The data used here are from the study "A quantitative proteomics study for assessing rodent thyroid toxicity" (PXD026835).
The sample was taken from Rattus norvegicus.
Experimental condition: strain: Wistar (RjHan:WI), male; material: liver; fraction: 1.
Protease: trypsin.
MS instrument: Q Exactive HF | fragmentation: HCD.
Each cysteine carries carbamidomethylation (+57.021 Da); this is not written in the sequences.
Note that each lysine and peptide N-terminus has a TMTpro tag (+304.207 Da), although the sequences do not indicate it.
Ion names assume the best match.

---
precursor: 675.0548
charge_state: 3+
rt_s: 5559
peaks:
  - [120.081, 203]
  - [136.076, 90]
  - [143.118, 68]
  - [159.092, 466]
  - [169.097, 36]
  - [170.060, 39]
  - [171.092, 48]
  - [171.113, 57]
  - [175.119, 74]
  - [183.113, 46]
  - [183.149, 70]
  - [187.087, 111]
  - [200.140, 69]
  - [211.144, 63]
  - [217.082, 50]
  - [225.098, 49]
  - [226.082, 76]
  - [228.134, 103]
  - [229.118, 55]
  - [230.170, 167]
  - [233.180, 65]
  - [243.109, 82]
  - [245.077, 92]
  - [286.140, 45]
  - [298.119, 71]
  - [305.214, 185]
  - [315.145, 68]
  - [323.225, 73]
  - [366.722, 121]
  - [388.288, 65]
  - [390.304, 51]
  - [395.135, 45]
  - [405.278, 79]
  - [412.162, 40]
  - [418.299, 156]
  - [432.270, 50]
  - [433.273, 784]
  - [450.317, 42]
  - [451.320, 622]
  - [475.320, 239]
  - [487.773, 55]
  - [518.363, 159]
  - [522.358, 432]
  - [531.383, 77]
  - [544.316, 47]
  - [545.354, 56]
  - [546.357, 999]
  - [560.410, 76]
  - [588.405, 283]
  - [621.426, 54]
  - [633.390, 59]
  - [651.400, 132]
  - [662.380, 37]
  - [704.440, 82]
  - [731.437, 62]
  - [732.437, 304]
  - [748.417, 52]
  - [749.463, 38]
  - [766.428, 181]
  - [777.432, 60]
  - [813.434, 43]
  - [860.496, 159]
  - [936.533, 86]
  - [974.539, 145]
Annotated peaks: 546.36 b2, 433.27 b1, 451.32 y1, 159.09 immonium W, 522.36 y2, 732.44 b3, 305.21 whole tag, 766.43 y4, 860.50 b4, 518.36 a2, 974.54 b5, 651.40 y3, 228.13 int. NL, 245.08 int. DE, 936.53 y6, 704.44 a3, 243.11 int. QN, 405.28 a1, 200.14 int. NL-CO, 143.12 int. LG-CO, 315.15 int. WQ, 633.39 y3-H2O, 171.11 int. LG, 229.12 int. LD, 748.42 y4-H2O, 217.08 int. DE-CO, 286.14 int. GLD
Leading candidate: QIWQNLGLDEAK
Est. probability: 99%
Formula: C79[13C]14H149N19[15N]4O26
Calculated monoisotopic mass: 2022.1395 Da
Intensity explained: 65%
Backbone bonds with an ion: 10 of 11
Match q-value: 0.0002
Protein: Alanine--tRNA ligase, cytoplasmic (Aars1, P50475)
Species: Rattus norvegicus
Residues the ladder does not order: G7-L8